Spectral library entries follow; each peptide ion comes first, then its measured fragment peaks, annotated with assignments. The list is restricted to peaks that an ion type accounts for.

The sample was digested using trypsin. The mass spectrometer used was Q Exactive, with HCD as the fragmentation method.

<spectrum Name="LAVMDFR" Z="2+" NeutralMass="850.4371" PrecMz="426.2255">
<mz>72.081 86.097 104.053 120.081 143.118 157.133 171.112 175.119 185.128 322.187 437.214 568.255 667.321</mz>
<intensity>23 100 3 11 5 15 3 11 10 13 3 4 5</intensity>
<label>"V immonium" "L/I immonium" "M immonium" "F immonium" "internal AV-CO" "a2" "internal AV" "y1" "b2" "y2" "y3" "y4" "y5"</label>
</spectrum>
Assignment confidence: 98%

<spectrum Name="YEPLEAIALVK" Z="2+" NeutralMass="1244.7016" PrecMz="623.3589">
<mz>86.097 102.055 129.102 130.086 136.076 147.113 157.133 183.149 185.128 211.144 246.180 265.118 293.113 340.187 411.226 430.301 477.305 524.307 543.386 595.344 614.423 743.465 856.549 953.602</mz>
<intensity>58 6 8 8 64 13 7 38 5 25 6 72 35 10 9 9 100 6 6 15 18 49 19 55</intensity>
<label>"L/I immonium" "E immonium" "y1-H2O" "y1-NH3" "Y immonium" "y1" "internal AI-CO" "internal PL-CO" "internal AI" "internal PL" "y2" "a2" "b2" "internal EPL" "internal PLEA" "y4" "y9++" "internal PLEAI" "y5" "internal PLEAIA" "y6" "y7" "y8" "y9"</label>
</spectrum>
Assignment confidence: 99%

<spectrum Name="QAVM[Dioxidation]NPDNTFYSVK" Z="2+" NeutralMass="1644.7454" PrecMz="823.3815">
<mz>129.102 136.076 147.113 172.108 200.103 282.144 299.172 333.213 445.176 496.276 535.761 814.375 973.469 1070.513 1184.558 1347.578 1446.656</mz>
<intensity>52 18 33 20 35 21 25 31 16 18 17 85 22 100 30 35 21</intensity>
<label>"y1-H2O" "Y immonium" "y1" "a2" "b2" "b3-NH3" "b3" "y3" "b4-NH3" "y4" "y9++" "p-H2O++" "y8" "y9" "y10" "y11" "y12"</label>
</spectrum>
Assignment confidence: 90%